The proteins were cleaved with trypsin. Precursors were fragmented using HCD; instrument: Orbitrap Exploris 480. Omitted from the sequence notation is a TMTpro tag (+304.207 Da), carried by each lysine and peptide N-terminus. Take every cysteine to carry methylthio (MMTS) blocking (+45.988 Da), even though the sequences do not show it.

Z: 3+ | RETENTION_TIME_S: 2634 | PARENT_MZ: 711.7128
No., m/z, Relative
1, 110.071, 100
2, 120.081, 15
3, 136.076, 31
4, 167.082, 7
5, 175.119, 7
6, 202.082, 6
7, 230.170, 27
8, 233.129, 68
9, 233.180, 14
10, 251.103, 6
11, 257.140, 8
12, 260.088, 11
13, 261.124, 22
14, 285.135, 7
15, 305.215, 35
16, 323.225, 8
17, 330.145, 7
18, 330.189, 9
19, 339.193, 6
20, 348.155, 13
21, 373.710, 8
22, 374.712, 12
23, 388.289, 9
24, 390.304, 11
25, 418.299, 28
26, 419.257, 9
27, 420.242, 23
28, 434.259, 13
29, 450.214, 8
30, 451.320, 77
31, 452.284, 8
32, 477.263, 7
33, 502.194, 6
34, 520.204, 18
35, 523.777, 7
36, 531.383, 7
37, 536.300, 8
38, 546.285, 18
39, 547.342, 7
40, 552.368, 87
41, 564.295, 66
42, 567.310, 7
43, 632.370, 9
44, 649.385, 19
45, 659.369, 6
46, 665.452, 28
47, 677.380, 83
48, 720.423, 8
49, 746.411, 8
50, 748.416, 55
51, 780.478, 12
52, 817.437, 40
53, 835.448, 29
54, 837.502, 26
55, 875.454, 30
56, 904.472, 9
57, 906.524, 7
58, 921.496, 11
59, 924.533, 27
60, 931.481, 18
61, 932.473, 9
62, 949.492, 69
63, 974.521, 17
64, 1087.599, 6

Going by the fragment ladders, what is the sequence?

The precursor m/z of 711.7128 at charge 3+ translates to a neutral mass of 2132.117 Da.

With water plus a proton (19.018) as the starting point, the y ladder from the C-terminus reads:
y1 451.320: +432.302 = K(+304.21)
y2 552.368: +101.048 = T
y3 665.452: +113.084 = L/I
y4 780.478: +115.026 = D
y5 837.502: +57.024 = G
y6 924.533: +87.031 = S
y7 1087.599: +163.066 = Y
The last y ion falls 1045.52 short of MH+, which corresponds to a gap that this step does not resolve

b ions, from the N-terminus, starting at a proton (1.007):
b1 420.242: +419.235 = D with the terminal +304.21
b2 477.263: +57.021 = G
b3 564.295: +87.032 = S
b4 677.380: +113.085 = L/I
b5 748.416: +71.036 = A
b6 835.448: +87.032 = S
b7 949.492: +114.044 = N

b 949.492 plus y 1087.599 differs from the neutral mass plus two protons by 97.04 = P

Matched to DGSLASNPYSGDLTK, 2132.125 Da calc. These steps cannot tell L from I.

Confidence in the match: 99%
Peaks accounted for: 136.076: imm(Y), 202.082: internal-SN, 233.129: internal-PY-CO, 251.103: internal-YS, 260.088: internal-SGD, 261.124: internal-PY, 305.215: cleaved tag, 330.145: internal-PYS-H2O, 348.155: internal-PYS, 419.257: y5 2+, 420.242: b1, 451.320: y1, 477.263: b2, 520.204: internal-PYSGD, 536.300: a3, 546.285: b3-H2O, 552.368: y2, 564.295: b3, 649.385: a4, 659.369: b4-H2O, 665.452: y3, 677.380: b4, 720.423: a5, 748.416: b5, 780.478: y4, 817.437: b6-H2O, 835.448: b6, 837.502: y5, 906.524: y6-H2O, 921.496: a7, 924.533: y6, 931.481: b7-H2O, 932.473: b7-NH3, 949.492: b7, 1087.599: y7